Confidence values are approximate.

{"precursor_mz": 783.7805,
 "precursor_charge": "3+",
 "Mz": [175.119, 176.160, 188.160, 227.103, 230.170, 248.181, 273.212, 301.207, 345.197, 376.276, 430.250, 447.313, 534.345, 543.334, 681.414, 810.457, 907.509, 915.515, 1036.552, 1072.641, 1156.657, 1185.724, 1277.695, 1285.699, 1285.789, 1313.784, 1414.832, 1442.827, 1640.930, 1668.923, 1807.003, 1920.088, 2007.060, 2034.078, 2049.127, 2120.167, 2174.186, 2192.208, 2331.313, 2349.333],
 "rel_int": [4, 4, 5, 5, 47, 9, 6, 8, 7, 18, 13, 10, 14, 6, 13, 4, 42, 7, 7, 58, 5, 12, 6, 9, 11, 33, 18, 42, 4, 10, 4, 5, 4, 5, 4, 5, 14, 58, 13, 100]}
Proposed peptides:
#1 (tmt)-AELGK(tmt)DLQEPEFSAK(tmt) (99%)
Theoretical neutral mass: 2348.3196 Da; Precursor mass error: +0.0 ppm; Matched intensity: 77%; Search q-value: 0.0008; Source protein: Histamine N-methyltransferase (HNMT, P50135); Residues: 260-274; Protein's organism: Homo sapiens; Neutral mass: 2348.320 Da
Interpreted peaks:
  376.276 y_1
  447.313 y_2
  534.345 y_3
  681.414 y_4
  810.457 y_5
  907.509 y_6
  1036.552 y_7
  1277.695 y_9
  1807.003 y_12
  1920.088 y_13
  2049.127 y_14
  301.207 b_1
  430.250 b_2
  543.334 b_3
  1072.641 b_6
  1185.724 b_7
  1313.784 b_8
  1442.827 b_9
  1668.923 b_11
  273.212 a_1
  1285.789 a_8
  1414.832 a_9
  1640.930 a_11
  2349.333 p
  227.103 int EP
  230.170 whole tag

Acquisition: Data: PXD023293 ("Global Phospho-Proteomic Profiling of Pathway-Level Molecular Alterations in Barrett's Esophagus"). The sample is from Homo sapiens. The sample: material: esophageal biopsy; multiplexed: Barrett's esophagus, paired adjacent normal and non-Barrett's control biopsies. The digest was prepared with trypsin. Run on Q Exactive HF-X. The software merged each recognised isotope cluster into one peak at charge 1.